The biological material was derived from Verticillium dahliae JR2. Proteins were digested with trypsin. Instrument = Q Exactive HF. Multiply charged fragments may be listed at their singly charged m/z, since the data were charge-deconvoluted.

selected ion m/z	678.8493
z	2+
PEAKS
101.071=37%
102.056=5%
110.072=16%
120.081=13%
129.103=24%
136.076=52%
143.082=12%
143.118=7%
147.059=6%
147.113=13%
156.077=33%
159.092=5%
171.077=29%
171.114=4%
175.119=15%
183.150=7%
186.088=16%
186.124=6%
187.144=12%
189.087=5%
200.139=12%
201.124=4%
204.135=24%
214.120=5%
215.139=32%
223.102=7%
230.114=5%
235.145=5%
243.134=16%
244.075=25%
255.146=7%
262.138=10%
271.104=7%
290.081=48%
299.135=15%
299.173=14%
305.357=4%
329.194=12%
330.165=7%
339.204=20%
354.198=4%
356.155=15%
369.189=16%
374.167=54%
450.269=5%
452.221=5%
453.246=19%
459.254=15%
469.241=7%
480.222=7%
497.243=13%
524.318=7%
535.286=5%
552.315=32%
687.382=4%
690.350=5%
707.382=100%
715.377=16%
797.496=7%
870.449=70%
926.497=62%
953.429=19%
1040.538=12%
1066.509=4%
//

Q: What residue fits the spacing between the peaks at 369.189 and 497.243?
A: It works out to 128.054, which fits glutamine (Q) (residue mass 128.059).

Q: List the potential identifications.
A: STQGIYPLQNVH
Match probability: 99%

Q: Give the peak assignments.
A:
- Imm-Q, 101.071
- Imm-H, 110.072
- Imm-Y, 136.076
- GI-CO internal, 143.118
- y1, 156.077
- b2-H2O, 171.077
- GI internal, 171.114
- QG internal, 186.088
- NV-CO internal, 186.124
- b2, 189.087
- NV internal, 214.120
- TQ internal, 230.114
- y2, 255.146
- b3-H2O, 299.135
- QGI internal, 299.173
- PLQ internal, 339.204
- y6^2+, 354.198
- b4-H2O, 356.155
- y3, 369.189
- b4, 374.167
- PLQN internal, 453.246
- b5-H2O, 469.241
- y4-NH3, 480.222
- y4, 497.243
- PLQNV internal, 552.315
- y6-NH3, 690.350
- y6, 707.382
- y7, 870.449

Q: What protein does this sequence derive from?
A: Small ribosomal subunit protein eS1 (RPS1, A0A2J8EEL9), residues 200 to 211.